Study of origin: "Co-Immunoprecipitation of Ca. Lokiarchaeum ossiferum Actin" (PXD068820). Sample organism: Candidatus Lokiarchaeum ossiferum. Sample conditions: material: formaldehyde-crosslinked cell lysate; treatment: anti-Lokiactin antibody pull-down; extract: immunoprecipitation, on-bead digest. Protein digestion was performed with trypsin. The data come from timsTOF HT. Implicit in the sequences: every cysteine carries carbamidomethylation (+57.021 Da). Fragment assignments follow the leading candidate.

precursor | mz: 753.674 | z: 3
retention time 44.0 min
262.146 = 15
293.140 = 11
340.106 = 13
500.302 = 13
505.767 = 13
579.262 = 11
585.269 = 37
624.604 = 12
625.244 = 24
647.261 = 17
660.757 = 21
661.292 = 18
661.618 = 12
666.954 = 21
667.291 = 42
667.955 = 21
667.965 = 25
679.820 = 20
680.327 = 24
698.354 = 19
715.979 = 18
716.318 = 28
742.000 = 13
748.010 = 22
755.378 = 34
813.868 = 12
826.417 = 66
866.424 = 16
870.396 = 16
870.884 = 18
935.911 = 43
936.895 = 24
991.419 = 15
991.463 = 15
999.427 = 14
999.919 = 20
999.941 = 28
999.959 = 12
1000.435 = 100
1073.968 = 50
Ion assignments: y2 +SR at 262.146 | y5 +HAD at 585.269 | y5^2 at 293.140 | y6 +L at 698.354 | y7 +G at 755.378 | y8 +A at 826.417 | y10^2 +AI at 505.767 | y13^2 +MGC at 679.820 | y16^2 +DEH at 870.396 | y17^2 +M at 935.911 | y18^2 +Q at 999.941 | y18^3 at 666.954 | y19^3 +F at 715.979 | b10^2 at 625.244 | b11^2 +A at 660.757 | b18^2 at 999.427 | y18-NH3^2 at 991.419 | p-NH3^3 at 748.010 | y18^3+i at 667.291 | y13^2+i at 680.327 | y19^3+i at 716.318
First choice: IFQMDEHMGCAIAGLHADSR
Confidence: 0.99
Alternative assignments: none close
Matched intensity: 56%
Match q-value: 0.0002
Protein: Proteasome subunit alpha (NEF87_003031, A0ABY6HTK3)
Residues: 68-87
Species: Candidatus Lokiarchaeum
Neutral mass: 2258.000 Da